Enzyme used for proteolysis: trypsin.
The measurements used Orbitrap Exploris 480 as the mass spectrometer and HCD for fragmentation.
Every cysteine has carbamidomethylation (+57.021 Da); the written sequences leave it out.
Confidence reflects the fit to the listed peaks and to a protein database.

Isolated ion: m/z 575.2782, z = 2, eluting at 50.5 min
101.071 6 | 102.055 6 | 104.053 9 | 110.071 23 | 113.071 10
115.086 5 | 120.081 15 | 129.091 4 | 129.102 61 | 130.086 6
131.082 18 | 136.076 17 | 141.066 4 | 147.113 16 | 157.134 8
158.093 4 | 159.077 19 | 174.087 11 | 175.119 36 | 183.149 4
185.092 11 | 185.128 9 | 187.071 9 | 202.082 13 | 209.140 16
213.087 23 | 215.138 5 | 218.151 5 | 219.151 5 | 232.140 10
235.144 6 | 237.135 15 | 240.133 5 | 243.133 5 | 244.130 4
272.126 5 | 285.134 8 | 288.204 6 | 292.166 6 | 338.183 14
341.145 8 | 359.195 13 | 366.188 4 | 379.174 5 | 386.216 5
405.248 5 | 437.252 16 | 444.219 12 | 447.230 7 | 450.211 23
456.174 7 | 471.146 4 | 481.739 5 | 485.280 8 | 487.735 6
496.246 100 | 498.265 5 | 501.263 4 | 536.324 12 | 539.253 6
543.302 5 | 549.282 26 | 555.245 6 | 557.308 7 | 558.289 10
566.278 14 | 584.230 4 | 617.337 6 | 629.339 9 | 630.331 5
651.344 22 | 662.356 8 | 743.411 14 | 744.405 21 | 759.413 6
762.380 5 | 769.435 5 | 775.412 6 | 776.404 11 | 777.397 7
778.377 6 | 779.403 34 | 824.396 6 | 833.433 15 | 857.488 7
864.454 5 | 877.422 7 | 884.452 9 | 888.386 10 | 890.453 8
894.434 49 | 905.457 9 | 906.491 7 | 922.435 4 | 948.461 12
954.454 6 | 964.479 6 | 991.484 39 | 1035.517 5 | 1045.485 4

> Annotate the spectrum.
ion	m/z
y1 +R	175.119
y2 +Y	338.183
y3 +V	437.252
y4 +V	536.324
y5 +D	651.344
y6 +Q	779.403
y7 +D	894.434
y8 +P	991.484
y8++	496.246
b2 +GT	159.077
y1-NH3	158.093
y6-NH3	762.380
y8-NH3++	487.735
b2-H2O	141.066
a2	131.082
p-H2O++	566.278
PDQ internal	341.145
PDQD internal	456.174
PDQDV internal	555.245
Q immonium	101.071
Y immonium	136.076

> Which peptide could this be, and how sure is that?
GTPDQDVVYR
Estimated confidence: confident, 99%

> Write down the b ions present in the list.
b2.

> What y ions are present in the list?
y1, y2, y3, y4, y5, y6, y7 and y8.

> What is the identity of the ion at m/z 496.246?
The peak at m/z 496.246 belongs to y8++, i.e. the last 8 residues (PDQDVVYR), charge 2+.

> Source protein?
Two-component response regulator transcriptional regulatory protein (RL1441, Q1MJC4, Rhizobium johnstonii), residues 143 to 152; the same sequence is also encoded elsewhere (other genes: 11).